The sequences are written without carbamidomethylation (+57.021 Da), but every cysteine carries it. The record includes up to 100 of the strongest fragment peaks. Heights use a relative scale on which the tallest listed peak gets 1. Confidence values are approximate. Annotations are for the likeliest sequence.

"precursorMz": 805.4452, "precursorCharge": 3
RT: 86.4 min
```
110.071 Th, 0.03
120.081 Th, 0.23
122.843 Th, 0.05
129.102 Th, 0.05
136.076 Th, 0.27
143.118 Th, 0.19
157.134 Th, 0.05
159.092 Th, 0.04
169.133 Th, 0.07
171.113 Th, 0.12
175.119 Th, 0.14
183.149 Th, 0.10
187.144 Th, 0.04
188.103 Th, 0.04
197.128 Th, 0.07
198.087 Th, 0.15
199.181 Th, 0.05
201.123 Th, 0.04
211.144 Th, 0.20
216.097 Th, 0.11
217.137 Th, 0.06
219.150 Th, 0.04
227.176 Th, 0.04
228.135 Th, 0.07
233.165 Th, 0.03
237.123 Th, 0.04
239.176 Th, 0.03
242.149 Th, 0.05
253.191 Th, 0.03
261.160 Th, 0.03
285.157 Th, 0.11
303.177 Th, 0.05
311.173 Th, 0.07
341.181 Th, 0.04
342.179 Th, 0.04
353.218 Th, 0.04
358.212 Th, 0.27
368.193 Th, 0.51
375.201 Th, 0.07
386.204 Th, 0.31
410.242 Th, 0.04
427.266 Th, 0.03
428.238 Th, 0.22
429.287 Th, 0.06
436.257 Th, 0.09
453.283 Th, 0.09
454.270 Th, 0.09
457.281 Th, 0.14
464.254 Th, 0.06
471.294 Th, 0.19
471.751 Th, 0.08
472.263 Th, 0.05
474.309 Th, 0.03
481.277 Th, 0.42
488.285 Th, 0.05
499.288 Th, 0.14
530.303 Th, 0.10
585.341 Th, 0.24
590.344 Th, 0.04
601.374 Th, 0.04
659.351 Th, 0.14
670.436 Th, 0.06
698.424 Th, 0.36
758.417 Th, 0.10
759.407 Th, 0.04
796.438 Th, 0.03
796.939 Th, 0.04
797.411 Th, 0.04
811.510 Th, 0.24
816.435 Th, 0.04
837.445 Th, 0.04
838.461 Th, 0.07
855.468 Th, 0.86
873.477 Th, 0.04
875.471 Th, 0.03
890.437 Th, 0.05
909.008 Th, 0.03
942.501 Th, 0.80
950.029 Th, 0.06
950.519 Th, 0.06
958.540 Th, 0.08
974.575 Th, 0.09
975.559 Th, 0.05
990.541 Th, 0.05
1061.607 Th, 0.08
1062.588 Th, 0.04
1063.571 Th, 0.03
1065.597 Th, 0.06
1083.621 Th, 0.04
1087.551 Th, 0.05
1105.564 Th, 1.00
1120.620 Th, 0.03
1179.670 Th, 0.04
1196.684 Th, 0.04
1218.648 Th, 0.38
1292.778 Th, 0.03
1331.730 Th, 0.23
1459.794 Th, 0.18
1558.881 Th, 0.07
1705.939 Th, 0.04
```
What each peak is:
175.12  y1
303.18  y2
530.30  y4
659.35  y5
758.42  y6
855.47  y7
428.24  y7++
942.50  y8
471.75  y8++
1105.56  y9
1218.65  y10
1331.73  y11
1459.79  y12
1558.88  y13
1705.94  y14
958.54  y16++
1065.60  y18++
171.11  b2
285.16  b3
386.20  b4
499.29  b5
1083.62  b10
1087.55  y9-H2O
950.03  y16-NH3++
368.19  b4-H2O
481.28  b5-H2O
1179.67  b11-NH3
1292.78  b12-NH3
143.12  a2
358.21  a4
471.29  a5
169.13  internal-PV-CO
183.15  internal-IP-CO
188.10  internal-NT-CO
197.13  internal-PV
198.09  internal-NT-H2O
199.18  internal-LL-CO
211.14  internal-IP
216.10  internal-NT
227.18  internal-LL
228.14  internal-LN
233.17  internal-LF-CO
242.15  internal-QL
261.16  internal-LF
375.20  internal-FVQ
457.28  internal-PLFV
488.29  internal-LFVQ
585.34  internal-PLFVQ
698.42  internal-PLFVQL
120.08  imm(F)
136.08  imm(Y)
Sequences that fit:
* GLNTIPLFVQLLYSPVENIQR, 0.90
PTMs: none
Calculated monoisotopic mass: 2413.3369 Da
Mass error: -9.6 ppm
Intensity explained: 79%
Measured neutral mass: 2413.314 Da

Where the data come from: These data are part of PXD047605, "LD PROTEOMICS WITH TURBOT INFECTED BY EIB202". The sample was taken from Scophthalmus maximus. Experimental condition: material: liver lipid droplets; time: 48 hours post-injection; treatment: PBS injection (control). Enzyme used for proteolysis: trypsin. Tandem mass spectra were obtained on Q Exactive HF by means of HCD fragmentation.